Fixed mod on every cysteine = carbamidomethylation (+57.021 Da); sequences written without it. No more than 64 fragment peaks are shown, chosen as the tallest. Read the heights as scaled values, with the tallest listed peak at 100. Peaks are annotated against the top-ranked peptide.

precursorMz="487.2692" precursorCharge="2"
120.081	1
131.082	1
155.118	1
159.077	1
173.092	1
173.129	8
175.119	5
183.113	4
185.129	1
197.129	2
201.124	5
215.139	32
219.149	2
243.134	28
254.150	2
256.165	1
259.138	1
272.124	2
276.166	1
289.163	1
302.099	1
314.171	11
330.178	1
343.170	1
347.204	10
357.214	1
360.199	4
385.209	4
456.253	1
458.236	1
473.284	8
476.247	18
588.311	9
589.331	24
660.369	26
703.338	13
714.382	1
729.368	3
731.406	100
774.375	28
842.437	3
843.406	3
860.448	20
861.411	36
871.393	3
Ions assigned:
175.119: y1
276.166: y2
347.204: y3
476.247: y4
589.331: y5
660.369: y6
731.406: y7
860.448: y8
243.134: b2
314.171: b3
385.209: b4
259.138: y2-17
330.178: y3-17
458.236: y4-18
714.382: y7-17
842.437: y8-18
215.139: a2
357.214: a4
173.092: AT internal
185.129: AL internal
256.165: AAL internal
272.124: EAA internal
Interpretation: LEAALEATR, probability 0.99
Modified residues: none | Monoisotopic mass: 972.5240 Da | Error: -0.2 ppm | Cleavages seen: 8 of 8 | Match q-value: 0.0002 | Protein's organism: Trichoplusia ni | Order not shown by the fragments: none

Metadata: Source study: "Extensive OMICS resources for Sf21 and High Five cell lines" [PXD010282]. The study's record names Spodoptera frugiperda and Trichoplusia ni. The sample: strain: High Five; material: cells; extract: tryptic peptides, high pH reversed-phase prefractionated; method: MaxQuant Andromeda peak list, HCD FTMS. Proteolysis was carried out with trypsin. Multiply charged fragments may be listed at their singly charged m/z, since the data were charge-deconvoluted.